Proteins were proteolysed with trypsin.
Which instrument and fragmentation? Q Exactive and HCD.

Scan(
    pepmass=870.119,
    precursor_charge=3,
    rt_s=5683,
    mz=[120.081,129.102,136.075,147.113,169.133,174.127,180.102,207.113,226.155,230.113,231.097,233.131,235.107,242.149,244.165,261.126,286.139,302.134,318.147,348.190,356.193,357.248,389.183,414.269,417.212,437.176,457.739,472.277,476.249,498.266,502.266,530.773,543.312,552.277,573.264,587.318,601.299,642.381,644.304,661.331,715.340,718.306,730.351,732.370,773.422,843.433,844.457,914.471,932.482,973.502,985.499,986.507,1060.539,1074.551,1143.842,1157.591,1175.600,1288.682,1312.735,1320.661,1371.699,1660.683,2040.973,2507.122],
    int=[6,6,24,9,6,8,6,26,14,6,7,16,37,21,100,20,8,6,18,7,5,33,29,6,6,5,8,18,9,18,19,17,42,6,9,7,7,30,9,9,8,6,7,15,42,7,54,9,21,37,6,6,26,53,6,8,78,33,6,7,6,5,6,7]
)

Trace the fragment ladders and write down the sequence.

The 3+ precursor at m/z 870.119 corresponds to a neutral mass of 2607.335 Da.

y series, read from the C-terminus, starting from water plus a proton (19.018):
y1 147.113: +128.095 = K
y2 244.165: +97.052 = P
y3 357.248: +113.083 = L/I
y4 472.277: +115.029 = D
y5 543.312: +71.035 = A
y6 642.381: +99.069 = V
y7 773.422: +131.041 = M
y8 844.457: +71.035 = A
y9 973.502: +129.045 = E
y10 1074.551: +101.049 = T
y11 1175.600: +101.049 = T
y12 1288.682: +113.082 = L/I
Gap between the last y ion and the whole peptide (MH+): 1319.66 = residues left unassigned

b series from the N-terminal end, starting value H+ (1.007):
b2 235.107: +234.100 = perhaps A + Y, or F + S, or H + P (order unknown)
b3 348.190: +113.083 = L/I
b4 476.249: +128.059 = Q
b6 661.331: +185.082 = perhaps A + N, or G + Q (order unknown)
b7 732.370: +71.039 = A
b9 932.482: +200.112 = perhaps L/I + S, or T + V (order unknown)
b ion 1060.539: +128.057 = perhaps Q, or A + G (order unknown)
b ion 1320.661: +260.122 = perhaps L/I + M(+15.99), or P + Y (order unknown)

These singly charged ions give only part of the sequence: <234.100>LQ<185.082>A<200.112><128.057><260.122>LTTEAMVADLPK. Mass does not tell L from I, so L stands for either.

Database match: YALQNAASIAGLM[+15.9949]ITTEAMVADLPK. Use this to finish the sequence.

234.100 = YA (calculated 234.100)
185.082 = NA (calculated 185.080)
200.112 = SI (calculated 200.116)
128.057 = AG (calculated 128.059)
260.122 = LM[+15.9949] (calculated 260.119)
Total: 2607.329 Da calculated, 2607.335 Da from the precursor.

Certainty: high
Assignments:
- y1 +K, 147.113
- y2 +P, 244.165
- y3 +L, 357.248
- y4 +D, 472.277
- y5 +A, 543.312
- y6 +V, 642.381
- y7 +M, 773.422
- y8 +A, 844.457
- y9 +E, 973.502
- y10 +T, 1074.551
- y11 +T, 1175.600
- y12 +I, 1288.682
- b2 +YA, 235.107
- b3 +L, 348.190
- b4 +Q, 476.249
- b6 +NA, 661.331
- b7 +A, 732.370
- b9 +SI, 932.482
- b11 +AG, 1060.539
- b13 +LM[+15.9949], 1320.661
- y1-18, 129.102
- y2-18, 226.155
- y11-18, 1157.591
- b5-17, 573.264
- b6-17, 644.304
- b7-17, 715.340
- b9-18, 914.471
- b10-18, 985.499
- a2, 207.113
- internal AAS, 230.113
- internal TE, 231.097
- internal LM[+15.9949]-28, 233.131
- internal LQ, 242.149
- internal LM[+15.9949], 261.126
- internal VAD, 286.139
- internal TEA, 302.134
- internal GLM[+15.9949], 318.147
- internal LQN, 356.193
- internal AGLM[+15.9949], 389.183
- Imm-Y, 136.075
- b10-18+i, 986.507